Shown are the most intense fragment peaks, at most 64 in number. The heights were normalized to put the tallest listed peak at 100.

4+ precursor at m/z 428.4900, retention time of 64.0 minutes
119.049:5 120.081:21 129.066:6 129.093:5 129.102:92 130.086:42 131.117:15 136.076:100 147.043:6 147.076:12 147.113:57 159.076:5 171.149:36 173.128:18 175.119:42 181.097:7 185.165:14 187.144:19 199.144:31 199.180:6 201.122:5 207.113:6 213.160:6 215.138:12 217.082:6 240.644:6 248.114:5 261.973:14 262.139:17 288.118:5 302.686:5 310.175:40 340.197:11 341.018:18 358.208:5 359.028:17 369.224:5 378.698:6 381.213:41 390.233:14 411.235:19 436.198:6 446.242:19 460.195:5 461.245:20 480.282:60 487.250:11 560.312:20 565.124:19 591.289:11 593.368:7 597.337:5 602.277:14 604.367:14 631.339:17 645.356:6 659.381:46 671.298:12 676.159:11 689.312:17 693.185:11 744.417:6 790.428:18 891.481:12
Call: LQQHTLVTGETIKDK (90%)
Mods: none
Chemical formula: C74H127N21O25
Explained intensity: 26%
Cleavages seen: 6 of 14
Observed mass: 1709.931 Da
Residues whose order the peaks leave open: L1-V7, G9-E10, T11-I12
Peaks accounted for: 129.10 (y1-H2O) | 130.09 (y1-NH3) | 147.11 (y1) | 262.14 (y2) | 302.69 (y5++) | 390.23 (y3) | 446.24 (y8++) | 591.29 (b5-NH3) | 604.37 (y5) | 790.43 (y7) | 891.48 (y8)
Probable second peptide in the scan: KAASEDSLVAYK/3 at m/z 427.89, with 310.18 (y2) | 358.21 (b4) | 381.21 (y3) | 480.28 (y4) | 487.25 (b5) | 593.37 (y5) | 602.28 (b6) | 689.31 (b7)

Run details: Sample from Trichoplax sp. H2. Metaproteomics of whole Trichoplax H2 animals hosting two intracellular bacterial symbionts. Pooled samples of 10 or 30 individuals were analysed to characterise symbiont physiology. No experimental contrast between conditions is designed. Recorded for this sample: material: whole animals. Protein cleavage by trypsin. MS instrument: Q Exactive | fragmentation: HCD.